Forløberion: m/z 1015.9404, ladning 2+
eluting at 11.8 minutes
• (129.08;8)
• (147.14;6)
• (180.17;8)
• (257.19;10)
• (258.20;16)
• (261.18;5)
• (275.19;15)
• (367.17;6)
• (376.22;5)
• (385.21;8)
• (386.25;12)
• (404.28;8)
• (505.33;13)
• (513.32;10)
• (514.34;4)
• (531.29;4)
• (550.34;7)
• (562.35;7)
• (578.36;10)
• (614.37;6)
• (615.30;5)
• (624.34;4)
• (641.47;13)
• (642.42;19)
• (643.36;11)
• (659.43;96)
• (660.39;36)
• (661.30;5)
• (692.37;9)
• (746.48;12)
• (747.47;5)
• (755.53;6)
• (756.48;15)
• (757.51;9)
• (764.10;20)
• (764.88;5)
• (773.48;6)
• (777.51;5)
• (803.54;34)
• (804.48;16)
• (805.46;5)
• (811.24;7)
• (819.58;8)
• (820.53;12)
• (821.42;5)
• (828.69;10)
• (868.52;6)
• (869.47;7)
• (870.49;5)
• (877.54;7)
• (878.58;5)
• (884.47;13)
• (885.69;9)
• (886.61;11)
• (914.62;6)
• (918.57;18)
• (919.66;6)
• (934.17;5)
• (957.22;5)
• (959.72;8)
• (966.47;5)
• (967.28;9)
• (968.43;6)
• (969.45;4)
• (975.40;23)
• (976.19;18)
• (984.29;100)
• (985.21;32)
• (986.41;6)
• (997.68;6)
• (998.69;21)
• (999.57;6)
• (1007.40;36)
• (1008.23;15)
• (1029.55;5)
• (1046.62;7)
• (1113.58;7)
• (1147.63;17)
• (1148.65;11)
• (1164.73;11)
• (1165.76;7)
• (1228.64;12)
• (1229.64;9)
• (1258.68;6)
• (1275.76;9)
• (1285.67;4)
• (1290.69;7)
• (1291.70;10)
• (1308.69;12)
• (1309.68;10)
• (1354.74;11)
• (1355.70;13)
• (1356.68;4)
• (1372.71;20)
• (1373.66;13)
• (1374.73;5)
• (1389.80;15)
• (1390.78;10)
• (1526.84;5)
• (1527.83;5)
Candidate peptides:
#1 IM(ox)DEHNQTQDGSPGTEQK (99%)
Molecular formula: C80H127N25O35S | Share of listed intensity explained: 56% | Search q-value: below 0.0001 | Protein: Brf1p family coiled coil protein (TGME49_232440, A0A125YMJ4) | Residues: 320-337 | Observed mass: 2029.866 Da | Order not shown by the fragments: E4-H5, G14-T15
Identified fragments:
y1	147.14
y2	275.19
y3	404.28
y5	562.35
y6	659.43
y7	746.48
y8	803.54
y9	918.57
y10	1046.62
y11	1147.63
y12	1275.76
y13	1389.80
y15^2	828.69
y17^2	959.72
b2	261.18
b3	376.22
b5	642.42
b6	756.48
b7	884.47
b9	1113.58
b10	1228.64
b11	1285.67
b12	1372.71
y2-H2O	257.19
y2-NH3	258.20
y3-H2O	386.25
y6-H2O	641.47
y10-NH3	1029.55
y12-NH3	1258.68
y15-H2O^2	819.58
b5-H2O	624.34
b12-H2O	1354.74
b12-NH3	1355.70
a5	614.37
b4 or y4	505.33
y14^2 or b14^2	764.10
precursor-H2O^2	1007.40
b5 13C	643.36
y6 13C	660.39
y7 13C	747.47
b6 13C	757.51
y8 13C	804.48
y9 13C	919.66
y11 13C	1148.65
b10 13C	1229.64
b12-NH3 13C	1356.68
b12 13C	1373.66
y13 13C	1390.78

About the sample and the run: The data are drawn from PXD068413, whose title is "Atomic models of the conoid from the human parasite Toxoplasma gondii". The sample under study is from Toxoplasma gondii. Cryo-EM structures of the Toxoplasma gondii conoid complexes were determined and conoid proteins identified. Proteomics of isolated conoid preparations (gel-separated, pooled sections) supported protein identification; a single run is deposited. Digestion enzyme: trypsin. The instrument in this experiment was Orbitrap Eclipse. Fragment tolerance: 0.5 m/z.